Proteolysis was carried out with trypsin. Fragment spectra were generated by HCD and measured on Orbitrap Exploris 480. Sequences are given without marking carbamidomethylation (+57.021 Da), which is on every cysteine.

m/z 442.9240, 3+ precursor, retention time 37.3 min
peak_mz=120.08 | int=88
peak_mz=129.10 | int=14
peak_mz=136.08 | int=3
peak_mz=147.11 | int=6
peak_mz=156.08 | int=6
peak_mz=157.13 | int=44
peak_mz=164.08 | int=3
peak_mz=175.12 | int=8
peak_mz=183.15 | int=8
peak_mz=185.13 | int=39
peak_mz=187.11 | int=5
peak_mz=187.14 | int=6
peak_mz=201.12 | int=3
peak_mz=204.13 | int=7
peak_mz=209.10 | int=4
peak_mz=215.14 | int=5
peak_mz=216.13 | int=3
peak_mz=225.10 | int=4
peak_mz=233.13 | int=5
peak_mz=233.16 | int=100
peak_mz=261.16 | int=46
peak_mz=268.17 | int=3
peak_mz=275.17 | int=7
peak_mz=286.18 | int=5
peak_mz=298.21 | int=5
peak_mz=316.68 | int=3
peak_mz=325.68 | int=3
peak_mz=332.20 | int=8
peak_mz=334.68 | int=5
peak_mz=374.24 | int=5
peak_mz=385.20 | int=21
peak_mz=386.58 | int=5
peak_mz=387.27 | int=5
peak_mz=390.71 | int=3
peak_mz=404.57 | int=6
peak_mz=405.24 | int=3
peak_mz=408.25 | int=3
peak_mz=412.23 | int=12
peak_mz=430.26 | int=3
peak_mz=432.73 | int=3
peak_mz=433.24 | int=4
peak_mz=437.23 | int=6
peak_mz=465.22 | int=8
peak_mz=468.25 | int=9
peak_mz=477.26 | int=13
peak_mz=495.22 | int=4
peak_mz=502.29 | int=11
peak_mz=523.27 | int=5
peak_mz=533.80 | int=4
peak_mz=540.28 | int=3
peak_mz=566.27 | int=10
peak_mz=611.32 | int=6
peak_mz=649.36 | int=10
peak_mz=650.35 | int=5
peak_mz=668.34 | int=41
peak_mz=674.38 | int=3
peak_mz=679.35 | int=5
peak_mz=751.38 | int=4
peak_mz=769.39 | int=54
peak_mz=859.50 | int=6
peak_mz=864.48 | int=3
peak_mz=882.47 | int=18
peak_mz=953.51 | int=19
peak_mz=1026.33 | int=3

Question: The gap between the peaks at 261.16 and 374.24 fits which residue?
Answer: Difference 113.08, in line with leucine or isoleucine (L/I) (residue mass 113.08).

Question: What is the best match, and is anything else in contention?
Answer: LFIALTGAQHAGK
Estimated confidence: 0.99

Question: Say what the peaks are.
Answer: 120.08 F immonium; 129.10 y1-H2O; 147.11 y1; 157.13 internal-IA-CO; 185.13 internal-IA; 187.11 y2-NH3; 187.14 internal-LT-CO; 204.13 y2; 209.10 internal-HA; 215.14 internal-LT; 233.16 a2; 261.16 b2; 275.17 y3; 286.18 internal-ALT; 298.21 internal-IAL; 332.20 internal-FIA; 334.68 y7(2+); 374.24 b3; 385.20 y8(2+); 412.23 y4; 432.73 y9-H2O(2+); 468.25 y10-H2O(2+); 477.26 y10(2+); 523.27 y5-NH3; 533.80 y11(2+); 540.28 y5; 611.32 y6; 668.34 y7; 751.38 y8-H2O; 769.39 y8; 882.47 y9; 953.51 y10